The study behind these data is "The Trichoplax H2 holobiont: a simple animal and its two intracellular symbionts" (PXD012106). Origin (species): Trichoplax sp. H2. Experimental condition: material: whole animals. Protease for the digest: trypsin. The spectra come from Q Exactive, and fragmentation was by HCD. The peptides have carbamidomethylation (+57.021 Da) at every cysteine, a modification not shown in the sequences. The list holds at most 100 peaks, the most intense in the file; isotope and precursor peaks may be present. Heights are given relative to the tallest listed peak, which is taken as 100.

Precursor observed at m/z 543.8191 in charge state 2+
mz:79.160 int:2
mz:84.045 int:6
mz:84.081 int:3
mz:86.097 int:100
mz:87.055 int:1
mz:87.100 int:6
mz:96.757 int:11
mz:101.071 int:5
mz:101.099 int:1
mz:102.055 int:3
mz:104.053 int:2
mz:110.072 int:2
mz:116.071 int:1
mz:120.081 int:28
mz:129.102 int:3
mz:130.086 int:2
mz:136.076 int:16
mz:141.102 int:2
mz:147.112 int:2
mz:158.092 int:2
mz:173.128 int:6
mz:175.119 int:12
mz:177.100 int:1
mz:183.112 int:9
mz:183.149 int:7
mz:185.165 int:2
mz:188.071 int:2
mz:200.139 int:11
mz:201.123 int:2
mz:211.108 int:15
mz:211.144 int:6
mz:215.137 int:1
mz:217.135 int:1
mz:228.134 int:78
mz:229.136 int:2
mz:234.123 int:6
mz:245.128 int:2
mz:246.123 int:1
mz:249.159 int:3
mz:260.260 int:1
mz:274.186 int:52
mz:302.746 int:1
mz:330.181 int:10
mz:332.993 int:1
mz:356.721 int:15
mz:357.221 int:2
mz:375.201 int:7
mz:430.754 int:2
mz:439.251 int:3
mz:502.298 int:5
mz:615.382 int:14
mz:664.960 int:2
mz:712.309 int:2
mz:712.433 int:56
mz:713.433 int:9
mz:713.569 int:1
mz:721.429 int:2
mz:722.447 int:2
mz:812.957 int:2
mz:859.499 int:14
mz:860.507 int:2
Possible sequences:
- LNFPIIDVR	99%
Modifications: none
Molecular formula: C51H83N13O13
Calculated mass: 1085.6233 Da
Mass error: +0.3 ppm
Intensity explained: 79%
Bond coverage: 6 of 8
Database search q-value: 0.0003
Order taken from the database: L1-N2, I6-D7
Assigned peaks: 86.097 = immonium L/I | 87.055 = immonium N | 87.100 = immonium L/I isotope | 120.081 = immonium F | 158.092 = y(1)-NH3 | 175.119 = y(1) | 183.149 = int(PI-CO) | 200.139 = a(2) | 211.108 = b(2)-NH3 | 211.144 = int(PI) | 217.135 = int(FP-CO) | 228.134 = b(2) | 229.136 = b(2) isotope | 245.128 = int(FP) | 274.186 = y(2) | 356.721 = y(6)^2+ | 357.221 = y(6)^2+ isotope | 375.201 = b(3) | 439.251 = int(PIID) | 502.298 = y(4) | 615.382 = y(5) | 712.433 = y(6) | 713.433 = y(6) isotope | 859.499 = y(7) | 860.507 = y(7) isotope